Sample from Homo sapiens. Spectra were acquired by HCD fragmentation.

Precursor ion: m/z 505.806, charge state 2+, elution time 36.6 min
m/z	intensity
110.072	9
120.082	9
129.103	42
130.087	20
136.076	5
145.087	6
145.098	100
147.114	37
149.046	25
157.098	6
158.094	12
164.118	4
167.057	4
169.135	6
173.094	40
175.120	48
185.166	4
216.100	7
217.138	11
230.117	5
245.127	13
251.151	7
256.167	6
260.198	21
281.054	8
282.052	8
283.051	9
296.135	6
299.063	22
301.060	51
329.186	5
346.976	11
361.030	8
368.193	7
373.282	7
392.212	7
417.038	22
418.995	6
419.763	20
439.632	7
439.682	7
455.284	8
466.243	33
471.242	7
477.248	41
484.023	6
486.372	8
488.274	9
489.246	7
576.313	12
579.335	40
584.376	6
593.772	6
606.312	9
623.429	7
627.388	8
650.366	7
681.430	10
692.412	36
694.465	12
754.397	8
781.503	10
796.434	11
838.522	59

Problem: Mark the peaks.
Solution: 110.072 [imm H]; 129.103 [y(1)-H2O]; 130.087 [y(1)-NH3]; 145.098 [a(2)]; 147.114 [y(1)]; 173.094 [b(2)]; 216.100 [int. AGS]; 230.117 [b(3)]; 260.198 [y(2)]; 296.135 [int. SAH]; 373.282 [y(3)]; 419.763 [y(8)(2+)]; 455.284 [y(9)(2+)]; 486.372 [y(4)]; 623.429 [y(5)]; 694.465 [y(6)]; 781.503 [y(7)]; 838.522 [y(8)]

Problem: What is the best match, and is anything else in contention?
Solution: TAGSAHLIIK
Confidence in the match: 99%

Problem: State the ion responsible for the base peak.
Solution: The ion observed at m/z 145.098 is a(2). It represents the first 2 residues (TA), charge 1+, minus CO.

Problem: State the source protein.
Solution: Biogenesis of lysosome-related organelles complex 1 subunit 5 (BLOC1S5, Q8TDH9), residues 28 to 37.

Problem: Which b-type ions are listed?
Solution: b2 and b3.

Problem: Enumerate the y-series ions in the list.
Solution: y1, y2, y3, y4, y5, y6, y7, y8 and y9.